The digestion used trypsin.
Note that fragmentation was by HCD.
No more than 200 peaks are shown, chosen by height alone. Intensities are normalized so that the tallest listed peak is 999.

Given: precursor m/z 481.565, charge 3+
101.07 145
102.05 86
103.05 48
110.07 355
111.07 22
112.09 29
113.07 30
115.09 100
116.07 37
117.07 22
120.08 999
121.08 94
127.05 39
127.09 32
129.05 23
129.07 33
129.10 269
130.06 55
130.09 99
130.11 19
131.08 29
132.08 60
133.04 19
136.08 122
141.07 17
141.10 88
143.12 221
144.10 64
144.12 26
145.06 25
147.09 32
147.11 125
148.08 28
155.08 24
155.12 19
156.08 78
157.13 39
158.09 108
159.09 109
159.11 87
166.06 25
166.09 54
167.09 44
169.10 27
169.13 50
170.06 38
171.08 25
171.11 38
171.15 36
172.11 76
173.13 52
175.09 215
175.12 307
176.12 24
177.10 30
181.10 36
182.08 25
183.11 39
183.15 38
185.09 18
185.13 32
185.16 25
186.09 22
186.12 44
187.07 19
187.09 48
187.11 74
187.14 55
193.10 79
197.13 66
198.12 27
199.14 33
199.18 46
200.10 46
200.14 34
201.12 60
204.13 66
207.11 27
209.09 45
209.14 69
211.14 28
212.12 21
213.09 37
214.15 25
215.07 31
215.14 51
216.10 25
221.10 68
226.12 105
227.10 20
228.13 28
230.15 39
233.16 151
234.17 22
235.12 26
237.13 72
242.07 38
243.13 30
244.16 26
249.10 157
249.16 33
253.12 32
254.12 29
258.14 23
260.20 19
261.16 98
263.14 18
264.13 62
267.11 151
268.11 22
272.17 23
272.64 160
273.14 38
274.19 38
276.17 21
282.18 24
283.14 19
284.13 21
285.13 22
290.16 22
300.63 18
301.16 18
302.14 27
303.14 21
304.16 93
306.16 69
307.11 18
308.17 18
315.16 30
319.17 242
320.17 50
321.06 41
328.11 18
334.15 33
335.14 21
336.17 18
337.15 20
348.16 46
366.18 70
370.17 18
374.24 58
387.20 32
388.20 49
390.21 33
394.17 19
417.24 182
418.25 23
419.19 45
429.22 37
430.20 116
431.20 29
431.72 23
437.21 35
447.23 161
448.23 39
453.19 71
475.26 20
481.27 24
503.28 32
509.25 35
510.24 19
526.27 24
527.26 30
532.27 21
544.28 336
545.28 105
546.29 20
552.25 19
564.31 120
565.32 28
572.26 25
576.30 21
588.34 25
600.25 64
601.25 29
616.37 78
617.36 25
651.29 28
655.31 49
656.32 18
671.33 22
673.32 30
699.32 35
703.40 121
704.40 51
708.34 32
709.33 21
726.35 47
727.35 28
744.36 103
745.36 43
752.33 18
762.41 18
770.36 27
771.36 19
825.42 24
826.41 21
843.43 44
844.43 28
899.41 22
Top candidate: FWEHVAEPQGSR
Probability: 0.99
Elemental formula: C65H91N19O19
Intensity explained: 41%
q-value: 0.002
Neutral mass: 1441.673 Da
Specificity: one end was not made by the enzyme
Stretches of unproven order: F1-W2, E3-H4, G10-S11
Annotation:
* 120.08 = immonium F
* 110.07 = immonium H
* 544.28 = y5
* 175.12 = y1
* 319.17 = y3
* 447.23 = y4
* 272.64 = y5++
* 101.07 = immonium Q
* 430.20 = y4-NH3
* 159.09 = immonium W
* 158.09 = y1-NH3
* 545.28 = y5 iso1
* 744.36 = y7
* 121.08 = immonium F iso1
* 102.05 = immonium E
* 453.19 = WEH internal
* 366.18 = EHV internal
* 306.16 = a2
* 600.25 = b4
* 264.13 = y5-NH3++
* 320.17 = y3 iso1
* 655.31 = y6-H2O
* 726.35 = y7-H2O
* 348.16 = EHV-H2O internal
* 843.43 = y8
* 745.36 = y7 iso1
* 448.23 = y4 iso1
* 273.14 = y5++ iso1
* 429.22 = y4-H2O
* 699.32 = b5
* 437.21 = EHVA internal
* 334.15 = b2
* 527.26 = y5-NH3
* 601.25 = b4 iso1
* 112.09 = immonium R-NH3
* 431.20 = y4-NH3 iso1
* 727.35 = y7-H2O iso1
* 844.43 = y8 iso1
* 302.14 = y3-NH3
* 770.36 = b6
* 572.26 = a4
* 176.12 = y1 iso1
* 825.42 = y8-H2O
* 526.27 = y5-H2O
* 671.33 = a5
* 111.07 = immonium H iso1
* 826.41 = y8-H2O iso1
* 546.29 = y5 iso2
* 552.25 = WEHV internal
* 771.36 = b6 iso1
* 300.63 = b4++
* 370.17 = PQGS internal
* 308.17 = HVA internal
* 301.16 = y3-H2O
* 656.32 = y6-H2O iso1